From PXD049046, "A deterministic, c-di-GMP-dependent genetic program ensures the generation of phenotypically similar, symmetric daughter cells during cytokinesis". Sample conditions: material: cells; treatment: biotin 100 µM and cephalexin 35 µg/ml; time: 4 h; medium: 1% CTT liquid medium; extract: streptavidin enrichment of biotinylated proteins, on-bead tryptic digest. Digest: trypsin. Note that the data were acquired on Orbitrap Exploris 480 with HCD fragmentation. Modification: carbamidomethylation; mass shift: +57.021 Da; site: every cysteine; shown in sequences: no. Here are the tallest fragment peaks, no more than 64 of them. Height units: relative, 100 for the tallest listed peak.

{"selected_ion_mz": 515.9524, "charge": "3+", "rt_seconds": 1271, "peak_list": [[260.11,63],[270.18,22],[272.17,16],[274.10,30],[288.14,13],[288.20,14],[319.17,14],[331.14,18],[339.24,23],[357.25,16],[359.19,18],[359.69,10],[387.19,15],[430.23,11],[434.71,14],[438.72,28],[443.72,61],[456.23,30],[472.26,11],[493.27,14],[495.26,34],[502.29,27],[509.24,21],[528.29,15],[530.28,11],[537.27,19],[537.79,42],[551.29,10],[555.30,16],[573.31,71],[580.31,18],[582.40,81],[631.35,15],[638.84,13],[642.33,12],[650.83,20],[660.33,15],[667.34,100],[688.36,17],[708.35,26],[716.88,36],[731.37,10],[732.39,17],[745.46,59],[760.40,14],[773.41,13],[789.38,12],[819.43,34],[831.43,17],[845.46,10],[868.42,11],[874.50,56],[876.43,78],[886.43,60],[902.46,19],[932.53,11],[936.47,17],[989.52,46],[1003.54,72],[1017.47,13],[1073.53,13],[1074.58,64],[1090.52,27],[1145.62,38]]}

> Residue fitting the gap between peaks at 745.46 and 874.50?
A gap of 129.04 fits glutamate (E), residue mass 129.04.

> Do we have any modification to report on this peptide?
No, nothing to report.

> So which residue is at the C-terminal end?
Lysine, K.

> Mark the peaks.
ion	m/z
y3 +LPK	357.25
y5 +PK	582.40
y6 +Y	745.46
y7 +E	874.50
y8 +E	1003.54
y9 +A	1074.58
y9++	537.79
y10 +A	1145.62
y10++	573.31
y11++ +M	638.84
y12++ +G	667.34
y13++ +V	716.88
b3 +IVG	270.18
b5 +MA	472.26
y3-H2O	339.24
y8-H2O++	493.27
int GMA	260.11
int VGM	288.14
int GMAA	331.14

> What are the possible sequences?
IVGMAAEEYPKLPK (highly likely)
Probable co-eluting peptide: VASEGIIGTYVHSGR (3+), giving y3 319.17, b4 387.19, y4 456.23, y5 555.30, y8 876.43, y9 989.52